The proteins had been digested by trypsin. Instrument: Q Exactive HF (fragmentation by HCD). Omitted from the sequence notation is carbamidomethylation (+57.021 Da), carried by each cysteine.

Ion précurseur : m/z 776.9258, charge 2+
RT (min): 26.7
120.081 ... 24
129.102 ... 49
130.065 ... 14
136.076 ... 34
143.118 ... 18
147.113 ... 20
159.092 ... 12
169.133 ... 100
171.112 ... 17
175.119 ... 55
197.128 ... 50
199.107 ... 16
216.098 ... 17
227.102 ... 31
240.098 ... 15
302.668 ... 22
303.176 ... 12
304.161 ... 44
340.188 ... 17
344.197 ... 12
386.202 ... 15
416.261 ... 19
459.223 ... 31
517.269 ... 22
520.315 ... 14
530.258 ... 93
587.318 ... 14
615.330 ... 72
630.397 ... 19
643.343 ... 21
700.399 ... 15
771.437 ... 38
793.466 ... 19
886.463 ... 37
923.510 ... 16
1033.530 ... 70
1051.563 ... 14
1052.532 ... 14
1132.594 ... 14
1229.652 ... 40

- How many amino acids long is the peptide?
  The peptide is 13 residues long.

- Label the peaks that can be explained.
  - y1, 175.119
- y2, 304.161
- y4, 530.258
- y5, 643.343
- y6, 771.437
- y7, 886.463
- y8, 1033.530
- y8^2, 517.269
- y9, 1132.594
- y10, 1229.652
- y10^2, 615.330
- b5, 520.315
- a2, 197.128
- internal PE-CO, 199.107
- internal PE, 227.102
- internal IPE, 340.188
- internal PVF, 344.197
- internal PVFD, 459.223
- internal PVFDK, 587.318
- internal PVFDKI, 700.399
- imm F, 120.081

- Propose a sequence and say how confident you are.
  1. (pyro)-QIVPVFDKIPEER: 99%